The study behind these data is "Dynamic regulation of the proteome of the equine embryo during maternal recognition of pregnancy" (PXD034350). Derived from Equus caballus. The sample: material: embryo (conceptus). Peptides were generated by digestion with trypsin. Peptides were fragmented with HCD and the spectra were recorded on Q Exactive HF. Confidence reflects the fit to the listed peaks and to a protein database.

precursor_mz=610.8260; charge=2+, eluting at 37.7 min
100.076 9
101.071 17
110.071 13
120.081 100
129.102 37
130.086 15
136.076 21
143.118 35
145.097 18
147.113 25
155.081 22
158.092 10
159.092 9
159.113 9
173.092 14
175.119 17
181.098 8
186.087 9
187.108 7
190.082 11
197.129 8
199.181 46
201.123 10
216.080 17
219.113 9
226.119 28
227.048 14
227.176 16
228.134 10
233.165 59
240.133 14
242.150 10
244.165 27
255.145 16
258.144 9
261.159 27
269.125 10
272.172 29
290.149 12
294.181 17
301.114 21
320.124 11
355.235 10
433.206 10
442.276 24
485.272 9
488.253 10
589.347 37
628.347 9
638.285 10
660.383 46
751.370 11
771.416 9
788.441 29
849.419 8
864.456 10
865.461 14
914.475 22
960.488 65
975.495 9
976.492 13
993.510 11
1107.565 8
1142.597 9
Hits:
- LFD[Carbamidomethyl]QAFGLPR - high
Elemental formula: C57H85N15O15
Theoretical neutral mass: 1219.6350 Da
Error: +2.0 ppm
Matched intensity: 45%
Protein's organism: Equus caballus
Order not shown by the fragments: G7-L8
Peak annotations:
m/z 101.071: imm(Q)
m/z 120.081: imm(F)
m/z 158.092: y(1)-NH3
m/z 175.119: y(1)
m/z 219.113: internal AF
m/z 233.165: a(2)
m/z 255.145: y(2)-NH3
m/z 261.159: b(2)
m/z 272.172: y(2)
m/z 301.114: internal D[Carbamidomethyl]Q
m/z 320.124: internal FD[Carbamidomethyl]
m/z 433.206: b(3)
m/z 442.276: y(4)
m/z 589.347: y(5)
m/z 660.383: y(6)
m/z 771.416: y(7)-NH3
m/z 788.441: y(7)
m/z 960.488: y(8)
m/z 1107.565: y(9)